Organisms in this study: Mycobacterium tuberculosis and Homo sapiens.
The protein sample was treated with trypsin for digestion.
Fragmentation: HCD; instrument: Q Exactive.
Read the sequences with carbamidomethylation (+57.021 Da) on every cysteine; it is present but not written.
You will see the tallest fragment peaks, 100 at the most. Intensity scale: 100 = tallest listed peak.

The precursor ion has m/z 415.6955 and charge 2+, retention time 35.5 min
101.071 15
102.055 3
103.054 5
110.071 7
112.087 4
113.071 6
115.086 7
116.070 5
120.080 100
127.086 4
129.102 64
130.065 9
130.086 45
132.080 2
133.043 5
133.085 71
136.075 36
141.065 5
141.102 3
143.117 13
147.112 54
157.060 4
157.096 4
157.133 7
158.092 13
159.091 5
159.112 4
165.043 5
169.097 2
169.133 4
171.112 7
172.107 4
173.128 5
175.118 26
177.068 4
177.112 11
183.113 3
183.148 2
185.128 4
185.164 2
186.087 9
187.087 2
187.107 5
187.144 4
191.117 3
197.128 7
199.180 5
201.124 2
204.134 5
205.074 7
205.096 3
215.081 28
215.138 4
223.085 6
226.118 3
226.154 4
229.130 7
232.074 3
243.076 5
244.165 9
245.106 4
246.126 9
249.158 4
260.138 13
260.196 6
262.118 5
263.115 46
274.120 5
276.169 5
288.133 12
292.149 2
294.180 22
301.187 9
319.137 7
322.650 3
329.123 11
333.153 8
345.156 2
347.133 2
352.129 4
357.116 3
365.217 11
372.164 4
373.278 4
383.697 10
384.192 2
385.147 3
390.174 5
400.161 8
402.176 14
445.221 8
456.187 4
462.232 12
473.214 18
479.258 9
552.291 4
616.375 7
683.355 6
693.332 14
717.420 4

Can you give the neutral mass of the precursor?
829.376 Da, i.e. (m/z − 1.00728) × 2.

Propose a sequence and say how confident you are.
1. M(ox)GFNAFK [0.99]

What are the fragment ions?
y1 147.112, y2 294.180, y3 365.217, y4 479.258, y6 683.355, b3 352.129, y1-H2O 129.102, y1-NH3 130.086, y2-H2O 276.169, y4-NH3 462.232, b2-CH4SO 141.065, b3-CH4SO 288.133, b4-CH4SO 402.176, b5-CH4SO 473.214, a2 177.068, precursor-CH4SO²⁺ 383.697, int(GFN) 319.137, int(FNA) 333.153, int(GFNA) 390.174, immonium F 120.080